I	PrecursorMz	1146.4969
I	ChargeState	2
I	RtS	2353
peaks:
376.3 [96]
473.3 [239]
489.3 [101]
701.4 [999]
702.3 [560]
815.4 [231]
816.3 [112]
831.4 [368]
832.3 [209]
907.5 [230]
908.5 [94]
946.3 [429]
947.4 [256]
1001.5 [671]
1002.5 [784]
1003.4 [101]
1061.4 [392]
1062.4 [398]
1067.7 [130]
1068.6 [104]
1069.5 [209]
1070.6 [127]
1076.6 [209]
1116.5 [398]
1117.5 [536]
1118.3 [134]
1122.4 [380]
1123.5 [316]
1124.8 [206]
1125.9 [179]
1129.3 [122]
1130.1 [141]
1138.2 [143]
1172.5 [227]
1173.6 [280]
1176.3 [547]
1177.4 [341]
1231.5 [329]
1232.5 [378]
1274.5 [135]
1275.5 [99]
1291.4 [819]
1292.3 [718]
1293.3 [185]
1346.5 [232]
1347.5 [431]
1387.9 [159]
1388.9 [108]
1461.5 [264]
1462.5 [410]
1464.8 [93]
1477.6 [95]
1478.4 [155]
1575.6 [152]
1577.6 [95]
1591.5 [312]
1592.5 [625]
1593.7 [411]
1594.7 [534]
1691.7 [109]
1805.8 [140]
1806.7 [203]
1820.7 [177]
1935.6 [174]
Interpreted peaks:
376.3: y1
701.4: y3
815.4: y4
1001.5: y5
1116.5: y6
1231.5: y7
1346.5: y8
1461.5: y9
473.3: b2
831.4: b5
946.3: b6
1061.4: b7
1176.3: b8
1291.4: b9
1477.6: b10
1591.5: b11
1274.5: b9-NH3
702.3: y3 M+1
816.3: y4 M+1
832.3: b5 M+1
947.4: b6 M+1
1177.4: b8 M+1
1275.5: b9-NH3 M+1
1292.3: b9 M+1
Potential peptides:
  (+229.16)-QDENDDDDDWNPC(+125.05)K(+229.16), probability 99%
PTMs: a TMT 6/10/11-plex tag on the N-terminus, N-ethylmaleimide on C13 and a TMT 6/10/11-plex tag on K14; Elemental formula: C89[13C]8H140N22[15N]2O38S; Explained intensity: 48%; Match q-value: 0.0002

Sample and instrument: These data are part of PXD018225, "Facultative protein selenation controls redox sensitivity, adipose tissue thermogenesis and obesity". The sample was obtained from Mus musculus. Cleaved with trypsin. MS/MS on LTQ Orbitrap Velos, fragmentation by CID. Fragment tolerance: 0.5 m/z.